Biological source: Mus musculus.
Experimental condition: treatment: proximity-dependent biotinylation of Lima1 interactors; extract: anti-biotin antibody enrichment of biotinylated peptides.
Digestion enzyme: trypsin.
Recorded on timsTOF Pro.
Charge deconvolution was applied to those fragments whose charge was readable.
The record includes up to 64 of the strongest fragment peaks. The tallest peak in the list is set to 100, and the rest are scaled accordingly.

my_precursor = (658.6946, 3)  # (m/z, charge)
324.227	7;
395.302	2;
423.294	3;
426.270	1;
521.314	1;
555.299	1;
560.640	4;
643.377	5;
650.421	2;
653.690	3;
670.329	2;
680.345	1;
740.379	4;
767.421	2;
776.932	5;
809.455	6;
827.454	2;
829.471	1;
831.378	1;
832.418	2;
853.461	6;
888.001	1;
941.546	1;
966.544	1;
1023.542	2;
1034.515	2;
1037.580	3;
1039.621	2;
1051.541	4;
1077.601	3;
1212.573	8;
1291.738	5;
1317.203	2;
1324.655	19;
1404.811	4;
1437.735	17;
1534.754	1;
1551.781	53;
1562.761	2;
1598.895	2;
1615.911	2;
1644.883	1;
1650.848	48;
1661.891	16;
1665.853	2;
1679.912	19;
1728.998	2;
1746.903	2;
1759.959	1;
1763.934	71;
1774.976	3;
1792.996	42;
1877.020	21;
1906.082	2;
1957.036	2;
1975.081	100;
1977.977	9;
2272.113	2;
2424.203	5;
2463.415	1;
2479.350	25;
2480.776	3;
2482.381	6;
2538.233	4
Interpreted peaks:
670.329: y5
1051.541: y8 +PQR
1324.655: y10 +IC(cam)
1437.735: y11 +L
1551.781: y12 +N
1650.848: y13 +V
1763.934: y14 +I
1877.020: y15 +L
324.227: b3 +PLI
423.294: b4 +V
650.421: b6 +NL
1034.515: y8-NH3
1534.754: y12-NH3
1746.903: y14-NH3
395.302: a4
Proposed sequence: PLIVNLIC(cam)PQRPWPDR, 99%
PTMs: carbamidomethylation on C8
Molecular formula: C90H144N26O22S
Calculated mass: 1973.0669 Da
Intensity explained: 43%
Bonds covered: 8 of 15
Protein: Importin-5 (Ipo5, Q8BKC5)
Protein positions: 866-881
Neutral mass: 1973.062 Da
Peptide ends: one end was not made by the enzyme